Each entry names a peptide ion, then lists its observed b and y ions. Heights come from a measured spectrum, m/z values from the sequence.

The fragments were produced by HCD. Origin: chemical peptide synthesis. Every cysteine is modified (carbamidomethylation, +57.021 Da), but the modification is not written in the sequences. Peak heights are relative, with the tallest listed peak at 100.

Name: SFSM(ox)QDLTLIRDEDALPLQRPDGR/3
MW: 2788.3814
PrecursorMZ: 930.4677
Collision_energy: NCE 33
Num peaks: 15
175.119 11 y1
232.140 100 y2
235.108 13 b2
322.140 5 b3
444.220 7 y4
469.762 12 y8(2+)
561.823 56 y10(2+)
619.336 6 y11(2+)
683.857 9 y12(2+)
741.371 4 y13(2+)
819.421 3 y14(2+)
938.517 6 y8
1122.638 3 y10
1237.665 6 y11
1279.631 3 b22(2+)

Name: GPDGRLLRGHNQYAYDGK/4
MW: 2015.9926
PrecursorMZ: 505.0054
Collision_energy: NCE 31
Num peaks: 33
147.113 16 y1
155.081 5 b2
204.134 100 y2
241.616 2 y4(2+)
242.119 1 b5(2+)
270.108 6 b3
277.134 2 y5(2+)
319.161 32 y3
353.865 4 b10(3+)
358.666 2 y6(2+)
391.879 28 b11(3+)
433.254 3 b8(2+)
434.566 93 b12(3+)
461.764 4 b9(2+)
479.717 2 y8(2+)
482.225 50 y4
483.231 16 b5
488.920 22 b13(3+)
512.599 16 b14(3+)
530.294 78 b10(2+)
553.262 75 y5
566.953 1 b15(3+)
583.304 7 y15(3+)
587.315 66 b11(2+)
605.296 17 b16(3+)
621.647 17 y16(3+)
651.345 64 b12(2+)
653.998 2 y17(3+)
716.325 38 y6
732.876 15 b13(2+)
768.395 25 b14(2+)
844.384 2 y7
849.927 3 b15(2+)

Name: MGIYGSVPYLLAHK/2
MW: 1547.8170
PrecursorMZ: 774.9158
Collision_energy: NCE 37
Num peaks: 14
147.113 11 y1
189.069 62 b2
284.172 64 y2
302.153 50 b3
355.209 43 y3
421.250 3 y7(2+)
468.293 28 y4
581.377 19 y5
744.440 7 y6
841.493 100 y7
940.561 11 y8
1027.594 12 y9
1084.615 32 y10
1247.678 26 y11

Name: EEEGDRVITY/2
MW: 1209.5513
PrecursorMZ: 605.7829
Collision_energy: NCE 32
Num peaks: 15
182.081 97 y1
259.092 20 b2
283.129 100 y2
358.646 1 b6(2+)
388.135 1 b3
408.180 1 b7(2+)
651.382 10 y5
716.285 17 b6
766.409 7 y6
815.353 27 b7
823.431 56 y7
928.437 45 b8
952.473 76 y8
1029.485 12 b9
1081.516 7 y9

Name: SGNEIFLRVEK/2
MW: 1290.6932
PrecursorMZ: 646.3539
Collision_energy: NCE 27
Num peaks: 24
145.061 4 b2
147.113 19 y1
259.104 15 b3
276.155 10 y2
375.224 8 y3
388.146 49 b4
452.784 2 y7(2+)
459.246 2 b8(2+)
501.230 14 b5
508.780 3 b9(2+)
517.306 8 y8(2+)
531.325 22 y4
573.301 1 b10(2+)
574.327 25 y9(2+)
602.838 11 y10(2+)
644.409 26 y5
648.299 6 b6
761.383 2 b7
791.477 100 y6
904.561 48 y7
917.484 13 b8
1016.552 13 b9
1033.604 13 y8
1145.595 24 b10

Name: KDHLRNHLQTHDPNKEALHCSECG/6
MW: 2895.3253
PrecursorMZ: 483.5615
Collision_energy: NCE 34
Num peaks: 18
236.070 30 y2
244.129 10 b2
338.858 2 b8(3+)
381.544 4 b9(3+)
451.241 40 b7(2+)
460.913 7 b11(3+)
499.255 100 b12(3+)
507.783 16 b8(2+)
531.606 4 b13(3+)
569.620 12 b14(3+)
571.812 11 b9(2+)
612.319 10 b15(3+)
622.336 12 b10(2+)
655.333 4 b16(3+)
690.866 5 b11(2+)
748.379 44 b12(2+)
762.393 9 b19(3+)
853.927 4 b14(2+)

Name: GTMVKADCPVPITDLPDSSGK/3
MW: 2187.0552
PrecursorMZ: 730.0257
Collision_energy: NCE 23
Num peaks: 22
159.076 1 b2
389.185 3 b4
432.191 7 b8(2+)
480.717 22 b9(2+)
516.764 22 y10(2+)
530.252 23 b10(2+)
565.290 84 y11(2+)
578.778 2 b11(2+)
590.278 8 y6
635.320 2 b12(2+)
663.351 1 y13(2+)
685.844 2 b13(2+)
703.344 7 b7
703.362 7 y7
743.366 1 y14(2+)
818.389 6 y8
863.375 35 b8
919.437 18 y9
960.428 1 b9
1032.521 4 y10
1059.496 39 b10
1129.573 100 y11